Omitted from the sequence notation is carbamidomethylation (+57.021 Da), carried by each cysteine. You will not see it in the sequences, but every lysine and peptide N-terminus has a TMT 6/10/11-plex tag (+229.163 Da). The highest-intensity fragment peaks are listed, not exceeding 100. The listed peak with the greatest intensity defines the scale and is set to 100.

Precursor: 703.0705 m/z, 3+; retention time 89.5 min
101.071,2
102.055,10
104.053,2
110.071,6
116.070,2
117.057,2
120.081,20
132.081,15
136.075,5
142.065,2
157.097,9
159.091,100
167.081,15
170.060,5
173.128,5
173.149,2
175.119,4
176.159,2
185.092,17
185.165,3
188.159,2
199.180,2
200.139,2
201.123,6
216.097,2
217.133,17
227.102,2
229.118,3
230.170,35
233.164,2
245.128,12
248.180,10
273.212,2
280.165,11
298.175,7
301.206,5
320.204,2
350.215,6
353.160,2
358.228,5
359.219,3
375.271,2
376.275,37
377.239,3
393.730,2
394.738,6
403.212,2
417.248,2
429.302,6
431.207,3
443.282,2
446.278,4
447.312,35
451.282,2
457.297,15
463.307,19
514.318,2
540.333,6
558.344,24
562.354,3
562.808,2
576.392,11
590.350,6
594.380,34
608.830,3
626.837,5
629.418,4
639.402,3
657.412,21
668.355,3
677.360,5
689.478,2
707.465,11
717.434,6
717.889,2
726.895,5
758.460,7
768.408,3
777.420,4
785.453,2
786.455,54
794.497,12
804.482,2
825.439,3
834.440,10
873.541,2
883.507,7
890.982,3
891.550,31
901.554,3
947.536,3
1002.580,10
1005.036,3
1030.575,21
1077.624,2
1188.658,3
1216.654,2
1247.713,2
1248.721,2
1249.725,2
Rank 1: AGVTVEPFWPSLFAK
Posterior probability: 99%
PTMs: only the fixed ones
Chemical formula: C97[13C]8H157N19[15N]2O24
Mass error: -1.1 ppm
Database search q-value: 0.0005
Source protein: Large ribosomal subunit protein P1 (RPLP1, I3J3T8)
Protein positions: 35-49
Organism: Oreochromis niloticus
Precursor neutral mass: 2106.190 Da
Identified fragments: 159.091 (imm. W), 786.455 (b6), 376.275 (y1), 230.170 (whole tag), 447.312 (y2), 594.380 (y3), 891.550 (y6), 558.344 (b4), 1030.575 (b8), 657.412 (b5), 120.081 (imm. F), 185.092 (internal-PS), 217.133 (internal-PF-CO), 167.081 (internal-PS-H2O), 457.297 (b3), 794.497 (y5), 245.128 (internal-PF), 280.165 (internal-PSL-H2O), 707.465 (y4), 1002.580 (a8), 102.055 (imm. E), 157.097 (internal-GV), 298.175 (internal-PSL), 758.460 (a6), 883.507 (b7), 201.123 (internal-VT), 429.302 (a3), 540.333 (b4-H2O), 301.206 (b1), 173.128 (internal-VT-CO), 358.228 (b2), 629.418 (a5), 446.278 (y6++), 431.207 (internal-PFW), 639.402 (b5-H2O), 1188.658 (a9), 229.118 (internal-VE), 1216.654 (b9), 873.541 (y6-H2O), 1077.624 (y7), 273.212 (a1), 227.102 (internal-EP)

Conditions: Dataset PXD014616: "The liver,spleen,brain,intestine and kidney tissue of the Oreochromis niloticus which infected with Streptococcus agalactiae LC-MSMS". This sample is of Oreochromis niloticus niloticus origin. Nile tilapia were infected with a virulent Streptococcus agalactiae strain (HN016) or its attenuated passage-derived strain (YM001), alongside uninfected controls, to study how the pathogen causes acute meningitis. Host tissues were analysed by TMT-labelled quantitative proteomics with high-pH peptide fractionation. Peptides were produced with trypsin as the protease. Mass spectrometer: Q Exactive. Fragmentation method: HCD.